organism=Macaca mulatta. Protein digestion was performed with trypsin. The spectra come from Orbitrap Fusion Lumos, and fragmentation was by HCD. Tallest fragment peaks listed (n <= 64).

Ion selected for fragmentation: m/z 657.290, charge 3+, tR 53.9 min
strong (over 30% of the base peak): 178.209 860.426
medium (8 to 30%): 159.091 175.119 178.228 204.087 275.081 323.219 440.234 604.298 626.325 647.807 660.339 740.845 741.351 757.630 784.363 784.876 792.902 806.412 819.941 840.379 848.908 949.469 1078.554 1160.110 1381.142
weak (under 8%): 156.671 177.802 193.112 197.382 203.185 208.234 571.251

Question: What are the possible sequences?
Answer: NC[Carbamidomethyl]QSWSSM[Oxidation]IPHWHQR
Chance of being right: 0.99

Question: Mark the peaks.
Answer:
159.09 → imm W
175.12 → y1
275.08 → b2
440.23 → y3
604.30 → y9²⁺
626.33 → y4
647.81 → y10²⁺
740.85 → y11²⁺
741.35 → y11²⁺ 13C
784.36 → y12²⁺
860.43 → y6

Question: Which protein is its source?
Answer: Apolipoprotein(a) (LPA, P14417), residues 974 to 988 (other genes whose proteins hold it: 1).

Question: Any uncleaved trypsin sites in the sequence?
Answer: None present.

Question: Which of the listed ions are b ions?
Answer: b2.

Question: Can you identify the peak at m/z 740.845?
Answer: The signal at m/z 740.845 is annotated y11²⁺: the last 11 residues (WSSMIPHWHQR), charge 2+.